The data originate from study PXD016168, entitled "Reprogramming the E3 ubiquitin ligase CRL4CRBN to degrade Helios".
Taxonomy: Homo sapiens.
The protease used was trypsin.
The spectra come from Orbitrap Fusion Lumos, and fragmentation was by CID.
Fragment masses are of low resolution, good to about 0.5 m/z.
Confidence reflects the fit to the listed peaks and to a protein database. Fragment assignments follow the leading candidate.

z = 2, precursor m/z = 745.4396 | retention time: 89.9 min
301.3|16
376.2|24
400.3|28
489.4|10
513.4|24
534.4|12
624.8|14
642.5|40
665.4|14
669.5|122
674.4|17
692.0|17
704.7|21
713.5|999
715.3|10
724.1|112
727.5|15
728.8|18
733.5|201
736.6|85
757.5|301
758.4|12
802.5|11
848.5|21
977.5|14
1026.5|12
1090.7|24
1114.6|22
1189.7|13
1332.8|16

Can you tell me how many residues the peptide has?
Residue count: 9.

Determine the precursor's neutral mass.
1488.865 Da, where the mass equals 2 times (m/z − 1.00728).

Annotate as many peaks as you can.
376.2 → y1
489.4 → y2
733.5 → y4
848.5 → y5
1090.7 → y7
301.3 → b1
400.3 → b2
513.4 → b3
642.5 → b4
757.5 → b5
1114.6 → b8
736.6 → precursor-H2O++
758.4 → b5 isotope

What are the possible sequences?
(tmt)-AVLEDPM(ox)LK(tmt) [high]

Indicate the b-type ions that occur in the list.
b1, b2, b3, b4, b5 and b8.

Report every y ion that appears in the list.
y1, y2, y4, y5 and y7.

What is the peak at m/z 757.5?
m/z 757.5 is due to b5, that is, the first 5 residues (AVLED), charge 1+.

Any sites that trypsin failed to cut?
No.